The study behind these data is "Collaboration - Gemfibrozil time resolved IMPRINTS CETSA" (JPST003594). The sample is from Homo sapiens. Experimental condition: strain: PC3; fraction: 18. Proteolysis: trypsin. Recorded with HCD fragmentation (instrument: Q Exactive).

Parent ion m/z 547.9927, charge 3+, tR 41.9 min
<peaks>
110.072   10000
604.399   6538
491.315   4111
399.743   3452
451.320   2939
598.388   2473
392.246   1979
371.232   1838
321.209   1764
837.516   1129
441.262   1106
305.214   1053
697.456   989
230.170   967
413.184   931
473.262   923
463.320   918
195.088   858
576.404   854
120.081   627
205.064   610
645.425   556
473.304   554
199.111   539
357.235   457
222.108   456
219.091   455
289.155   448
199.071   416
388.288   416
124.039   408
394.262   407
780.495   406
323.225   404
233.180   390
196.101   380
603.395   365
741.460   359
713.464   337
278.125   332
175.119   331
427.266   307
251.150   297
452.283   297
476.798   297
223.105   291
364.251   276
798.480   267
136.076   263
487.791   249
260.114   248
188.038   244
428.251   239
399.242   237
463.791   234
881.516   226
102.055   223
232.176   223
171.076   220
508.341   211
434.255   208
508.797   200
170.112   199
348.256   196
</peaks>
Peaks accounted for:
y1 451.320
y2 598.388
y3 697.456
b1 392.246
b2 491.315
b3 604.399
b4 741.460
b4^2 371.232
b5 798.480
b5^2 399.743
b6^2 473.262
y4-CH4SO 780.495
y5-CH4SO 837.516
b2-H2O 473.304
b6-CH4SO 881.516
a1 364.251
a2 463.320
a3 576.404
a4 713.464
HG internal 195.088
GM[Oxidation] internal 205.064
LH internal 251.150
immonium H 110.072
immonium F 120.081
tag ion 305.214
Leading candidate: [TMTpro]-SVLHGM[Oxidation]VFK[TMTpro] (confidence 99%)
Mods: a TMTpro tag on the N-terminus, oxidation on M6 and a TMTpro tag on K9
Formula: C63[13C]14H126N14[15N]4O18S
Precursor mass error: -0.4 ppm
Intensity explained: 73%
Bonds covered: 8 of 8
From protein: T-complex protein 1 subunit theta (CCT8, P50990)
Neutral mass: 1640.956 Da
Stretches of unproven order: none